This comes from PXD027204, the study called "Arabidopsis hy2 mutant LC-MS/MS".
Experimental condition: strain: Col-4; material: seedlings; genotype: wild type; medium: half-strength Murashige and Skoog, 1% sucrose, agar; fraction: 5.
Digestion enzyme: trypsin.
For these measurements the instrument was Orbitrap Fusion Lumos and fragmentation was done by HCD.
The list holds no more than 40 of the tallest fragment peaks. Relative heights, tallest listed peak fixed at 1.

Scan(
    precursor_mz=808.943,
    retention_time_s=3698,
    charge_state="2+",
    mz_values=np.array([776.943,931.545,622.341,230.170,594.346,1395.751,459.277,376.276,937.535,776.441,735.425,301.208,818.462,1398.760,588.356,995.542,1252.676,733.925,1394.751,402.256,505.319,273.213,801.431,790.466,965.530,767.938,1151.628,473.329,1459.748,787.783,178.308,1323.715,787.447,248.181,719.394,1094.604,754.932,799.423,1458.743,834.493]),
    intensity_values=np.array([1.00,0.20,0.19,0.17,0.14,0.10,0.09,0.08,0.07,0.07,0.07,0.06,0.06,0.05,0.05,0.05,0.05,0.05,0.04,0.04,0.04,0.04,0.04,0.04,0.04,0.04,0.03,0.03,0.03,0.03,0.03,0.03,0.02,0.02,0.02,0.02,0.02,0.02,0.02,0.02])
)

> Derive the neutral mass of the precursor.
Mass (neutral) 1615.871 Da, computed as (m/z − 1.00728) × 2.

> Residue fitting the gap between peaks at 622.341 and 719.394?
Observed difference: 97.053. Matching residue: proline (P). Residue mass: 97.053.

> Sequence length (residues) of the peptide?
Residue count: 10.

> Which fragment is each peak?
376.276 -> y1; 505.319 -> y2; 799.423 -> y4; 995.542 -> y6; 301.208 -> b1; 402.256 -> b2; 459.277 -> b3; 622.341 -> b4; 719.394 -> b5; 818.462 -> b6; 965.530 -> b7; 588.356 -> y3-CH4SO; 735.425 -> y4-CH4SO; 834.493 -> y5-CH4SO; 931.545 -> y6-CH4SO; 1094.604 -> y7-CH4SO; 1151.628 -> y8-CH4SO; 1252.676 -> y9-CH4SO; 273.213 -> a1; 594.346 -> a4; 790.466 -> a6; 937.535 -> a7; 776.943 -> parent-CH4SO++; 230.170 -> intact tag

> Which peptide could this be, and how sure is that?
[+229.1629]-ATGYPVFM[+15.9949]EK[+229.1629] (secure)